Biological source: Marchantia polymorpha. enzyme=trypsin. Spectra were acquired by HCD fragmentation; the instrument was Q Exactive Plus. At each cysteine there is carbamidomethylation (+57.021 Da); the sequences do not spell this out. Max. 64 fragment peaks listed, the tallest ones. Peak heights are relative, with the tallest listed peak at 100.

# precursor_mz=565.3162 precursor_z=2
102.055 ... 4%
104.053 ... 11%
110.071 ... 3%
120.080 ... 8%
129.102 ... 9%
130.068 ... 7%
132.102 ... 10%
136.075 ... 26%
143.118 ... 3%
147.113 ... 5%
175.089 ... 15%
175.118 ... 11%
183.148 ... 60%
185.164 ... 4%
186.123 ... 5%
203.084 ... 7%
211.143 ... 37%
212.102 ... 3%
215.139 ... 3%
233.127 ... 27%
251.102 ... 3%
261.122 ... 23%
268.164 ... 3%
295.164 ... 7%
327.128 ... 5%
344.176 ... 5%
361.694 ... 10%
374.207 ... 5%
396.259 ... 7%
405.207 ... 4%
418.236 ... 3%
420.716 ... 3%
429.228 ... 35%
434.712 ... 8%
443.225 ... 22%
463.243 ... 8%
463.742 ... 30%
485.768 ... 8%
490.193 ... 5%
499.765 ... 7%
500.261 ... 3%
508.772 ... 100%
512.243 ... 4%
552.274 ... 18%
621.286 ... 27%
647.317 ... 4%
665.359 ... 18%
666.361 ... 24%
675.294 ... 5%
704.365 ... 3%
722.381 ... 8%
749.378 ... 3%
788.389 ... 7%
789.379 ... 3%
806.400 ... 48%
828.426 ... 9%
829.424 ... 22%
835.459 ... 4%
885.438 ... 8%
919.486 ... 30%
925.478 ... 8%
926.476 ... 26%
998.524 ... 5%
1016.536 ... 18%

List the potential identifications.
IPIGKPNDYL
Confidence: very strong

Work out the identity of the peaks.
132.102 = y1, 295.164 = y2, 621.286 = y5, 749.378 = y6, 806.400 = y7, 919.486 = y8, 1016.536 = y9, 508.772 = y9^2, 211.143 = b2, 835.459 = b8, 418.236 = b8^2, 998.524 = b9, 499.765 = b9^2, 788.389 = y7-H2O, 789.379 = y7-NH3, 500.261 = y9-NH3^2, 183.148 = a2, 186.123 = int(GK), 212.102 = int(PN), 268.164 = int(PIG), 327.128 = int(PND), 396.259 = int(PIGK), 490.193 = int(PNDY), 136.075 = immonium Y
Another precursor seems to contribute: MAPYIFTER/2 at m/z 564.28, with 175.118 = y1, 203.084 = b2, 405.207 = y3, 552.274 = y4, 665.359 = y5, 828.426 = y6, 925.478 = y7